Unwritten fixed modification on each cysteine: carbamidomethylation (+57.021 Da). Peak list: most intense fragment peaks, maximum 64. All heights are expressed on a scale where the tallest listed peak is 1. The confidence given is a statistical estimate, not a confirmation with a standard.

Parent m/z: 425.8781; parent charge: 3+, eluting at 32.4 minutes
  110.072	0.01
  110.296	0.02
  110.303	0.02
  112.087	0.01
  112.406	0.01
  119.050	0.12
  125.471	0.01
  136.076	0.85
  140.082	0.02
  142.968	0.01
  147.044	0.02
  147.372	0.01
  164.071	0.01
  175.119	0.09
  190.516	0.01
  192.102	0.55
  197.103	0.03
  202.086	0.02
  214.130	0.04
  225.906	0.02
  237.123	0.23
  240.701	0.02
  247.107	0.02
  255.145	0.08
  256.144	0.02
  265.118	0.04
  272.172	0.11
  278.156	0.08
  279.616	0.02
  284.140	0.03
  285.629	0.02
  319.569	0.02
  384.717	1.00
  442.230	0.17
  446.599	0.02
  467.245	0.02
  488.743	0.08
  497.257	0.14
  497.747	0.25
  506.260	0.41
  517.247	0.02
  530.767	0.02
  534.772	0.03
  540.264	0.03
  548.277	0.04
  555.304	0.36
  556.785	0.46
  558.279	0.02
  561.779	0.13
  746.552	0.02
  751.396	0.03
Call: YTQN(deam)GRPWPR
Estimated confidence: almost certain, 99%
Mods: deamidation on N4
Chemical formula: C57H82N18O16
Monoisotopic mass: 1274.6156 Da
Matched intensity: 73%
Source protein: RNA-binding motif, single-stranded-interacting protein 3 (RBMS3, Q6XE24)
Position in protein: 236-245
Organism: Homo sapiens
Observed mass: 1274.612 Da
Matched peaks:
- y1, 175.119
- y2, 272.172
- y4, 555.304
- y4++, 278.156
- y6++, 384.717
- y7++, 442.230
- y8++, 506.260
- y9++, 556.785
- b2, 265.118
- y2-NH3, 255.145
- y6-NH3, 751.396
- y8-NH3++, 497.747
- b2-H2O, 247.107
- a2, 237.123
- int GR, 214.130
- int PW-CO, 256.144
- int PW, 284.140
- imm R-NH3, 112.087
- imm Y, 136.076

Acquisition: The sample comes from Homo sapiens. Proteins were digested with trypsin. The fragmentation method was HCD.